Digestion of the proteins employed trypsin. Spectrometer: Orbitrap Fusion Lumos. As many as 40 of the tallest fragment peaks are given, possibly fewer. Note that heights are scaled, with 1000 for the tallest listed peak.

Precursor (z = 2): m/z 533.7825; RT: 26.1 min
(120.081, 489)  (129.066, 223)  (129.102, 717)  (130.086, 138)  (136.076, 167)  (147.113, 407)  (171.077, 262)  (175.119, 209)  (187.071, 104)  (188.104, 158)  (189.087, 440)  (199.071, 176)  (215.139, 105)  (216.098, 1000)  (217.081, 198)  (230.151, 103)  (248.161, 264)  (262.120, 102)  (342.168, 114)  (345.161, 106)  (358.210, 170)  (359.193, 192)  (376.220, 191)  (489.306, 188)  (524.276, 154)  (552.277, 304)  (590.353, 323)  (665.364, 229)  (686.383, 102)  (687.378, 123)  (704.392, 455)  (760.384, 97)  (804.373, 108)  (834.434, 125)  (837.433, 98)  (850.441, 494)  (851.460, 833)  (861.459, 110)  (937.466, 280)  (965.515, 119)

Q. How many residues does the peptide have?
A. The peptide is 9 residues long.

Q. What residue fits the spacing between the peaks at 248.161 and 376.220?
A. A difference of 128.059 is observed; it matches glutamine (Q), residue mass 128.059.

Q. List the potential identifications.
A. TNFNTLQTK
Assignment confidence: confident, 99%

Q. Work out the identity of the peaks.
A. 120.081 is imm F, 129.102 is y1-H2O, 130.086 is y1-NH3, 147.113 is y1, 188.104 is a2, 199.071 is b2-NH3, 215.139 is int. TL, 216.098 is b2, 230.151 is y2-H2O, 248.161 is y2, 262.120 is int. NF, 345.161 is b3-H2O, 358.210 is y3-H2O, 359.193 is y3-NH3, 376.220 is y3, 489.306 is y4, 590.353 is y5, 686.383 is y6-H2O, 687.378 is y6-NH3, 704.392 is y6, 834.434 is y7-NH3, 851.460 is y7, 965.515 is y8

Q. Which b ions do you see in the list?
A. b2.

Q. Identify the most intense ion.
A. The signal at m/z 216.098 is annotated b2: the first 2 residues (TN), charge 1+.